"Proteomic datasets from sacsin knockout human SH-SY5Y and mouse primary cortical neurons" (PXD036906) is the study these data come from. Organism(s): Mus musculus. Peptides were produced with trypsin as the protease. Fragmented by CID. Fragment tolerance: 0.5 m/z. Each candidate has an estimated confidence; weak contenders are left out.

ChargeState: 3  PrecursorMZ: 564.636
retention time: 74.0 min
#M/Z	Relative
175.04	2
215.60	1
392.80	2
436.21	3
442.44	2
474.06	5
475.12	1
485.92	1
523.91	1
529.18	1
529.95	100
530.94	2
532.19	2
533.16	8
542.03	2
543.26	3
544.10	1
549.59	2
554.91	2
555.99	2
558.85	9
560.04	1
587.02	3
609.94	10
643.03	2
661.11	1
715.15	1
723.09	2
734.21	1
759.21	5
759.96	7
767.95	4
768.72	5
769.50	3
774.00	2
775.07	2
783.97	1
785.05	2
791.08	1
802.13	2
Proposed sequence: (tmt)-EDIQSVMTEVRR [high]
Calculated mass: 1690.8875 Da; Explained intensity: 13%; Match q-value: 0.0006; Source protein: Coatomer subunit beta (Copb1, Q9JIF7); Residues: 470-481; Precursor neutral mass: 1690.886 Da
Identified fragments: 474.06 (b2); 475.12 (b2 isotope); 587.02 (b3); 609.94 (y10^2+); 759.21 (b11^2+); 785.05 (b5-NH3)